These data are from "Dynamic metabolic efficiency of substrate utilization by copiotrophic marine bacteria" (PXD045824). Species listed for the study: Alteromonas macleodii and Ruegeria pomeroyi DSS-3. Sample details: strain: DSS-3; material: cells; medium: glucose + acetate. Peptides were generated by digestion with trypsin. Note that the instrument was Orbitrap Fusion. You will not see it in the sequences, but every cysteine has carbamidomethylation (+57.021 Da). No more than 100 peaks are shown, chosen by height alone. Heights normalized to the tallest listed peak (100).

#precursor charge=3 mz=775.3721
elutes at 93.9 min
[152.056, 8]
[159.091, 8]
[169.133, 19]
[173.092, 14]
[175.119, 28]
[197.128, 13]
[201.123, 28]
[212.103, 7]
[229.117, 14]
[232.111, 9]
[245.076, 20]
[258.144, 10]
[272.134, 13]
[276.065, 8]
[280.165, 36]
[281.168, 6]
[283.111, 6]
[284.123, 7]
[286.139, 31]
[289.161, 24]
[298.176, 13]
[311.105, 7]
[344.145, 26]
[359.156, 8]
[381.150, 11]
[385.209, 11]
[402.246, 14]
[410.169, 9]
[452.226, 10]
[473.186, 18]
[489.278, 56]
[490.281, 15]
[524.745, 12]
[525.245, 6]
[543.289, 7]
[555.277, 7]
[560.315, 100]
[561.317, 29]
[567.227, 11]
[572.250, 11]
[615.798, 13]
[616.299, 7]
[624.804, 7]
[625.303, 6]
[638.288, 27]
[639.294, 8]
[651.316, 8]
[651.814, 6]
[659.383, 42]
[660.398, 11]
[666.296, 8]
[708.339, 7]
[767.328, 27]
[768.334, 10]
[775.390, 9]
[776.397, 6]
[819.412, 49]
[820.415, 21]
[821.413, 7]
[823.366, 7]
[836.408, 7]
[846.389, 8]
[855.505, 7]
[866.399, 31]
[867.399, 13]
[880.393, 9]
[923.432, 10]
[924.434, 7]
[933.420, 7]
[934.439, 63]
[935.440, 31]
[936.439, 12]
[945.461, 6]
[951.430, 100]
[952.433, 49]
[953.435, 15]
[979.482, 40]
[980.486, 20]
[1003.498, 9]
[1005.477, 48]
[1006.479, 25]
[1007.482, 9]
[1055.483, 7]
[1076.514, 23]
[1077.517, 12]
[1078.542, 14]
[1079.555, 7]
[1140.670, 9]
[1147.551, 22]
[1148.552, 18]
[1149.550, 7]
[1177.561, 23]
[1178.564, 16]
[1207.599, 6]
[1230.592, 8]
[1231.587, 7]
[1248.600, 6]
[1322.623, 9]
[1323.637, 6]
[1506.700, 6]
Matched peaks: 175.119 is y1; 289.161 is y2; 402.246 is y3; 489.278 is y4; 560.315 is y5; 659.383 is y6; 819.412 is y7; 934.439 is y8; 1005.477 is y9; 1076.514 is y10; 1177.561 is y11; 286.139 is b3; 385.209 is b4; 708.339 is b6; 823.366 is b7; 880.393 is b8; 951.430 is b9; 524.745 is b10^2+; 1147.551 is b11; 1248.600 is b12; 624.804 is b12^2+; 272.134 is y2-NH3; 543.289 is y5-NH3; 933.420 is b9-H2O; 1230.592 is b12-H2O; 615.798 is b12-H2O^2+; 651.316 is b13-H2O^2+; 258.144 is a3; 923.432 is a9; 169.133 is internal PV-CO; 173.092 is internal TA; 197.128 is internal PV; 201.123 is internal VT; 276.065 is internal DC; 280.165 is internal PVT-H2O; 298.176 is internal PVT; 359.156 is internal TAAD; 381.150 is internal HDGA; 555.277 is internal PVTAAD; 159.091 is immonium W; 281.168 is internal PVT-H2O 13C; 490.281 is y4 13C; 525.245 is b10^2+ 13C; 561.317 is y5 13C; 616.299 is b12-H2O^2+ 13C; 625.303 is b12^2+ 13C; 651.814 is b13-H2O^2+ 13C; 820.415 is y7 13C; 821.413 is y7 13C2; 924.434 is a9 13C; 935.440 is y8 13C; 936.439 is y8 13C2; 952.433 is b9 13C; 953.435 is b9 13C2; 1006.479 is y9 13C; 1007.482 is y9 13C2; 1077.517 is y10 13C; 1148.552 is b11 13C; 1149.550 is b11 13C2; 1178.564 is y11 13C; 1231.587 is b12-H2O 13C
Call: DGLVWHDGAPVTAADCVASINR (secure)
PTMs: only the fixed ones
Formula: C99H154N30O33S
Theoretical neutral mass: 2323.1015 Da
Error: -3.0 ppm
Share of listed intensity explained: 72%
Cleavages seen: 18 of 21
Precursor neutral mass: 2323.094 Da
Stretches of unproven order: D1-L3, W5-H6
Likely interfering peptide: DIDEVLVEGEGGYR (2+, m/z 775.87): 229.117 is b2; 344.145 is b3; 452.226 is y4; 473.186 is b4; 638.288 is y6; 767.328 is y7; 866.399 is y8; 979.482 is y9; 1207.599 is y11; 1322.623 is y12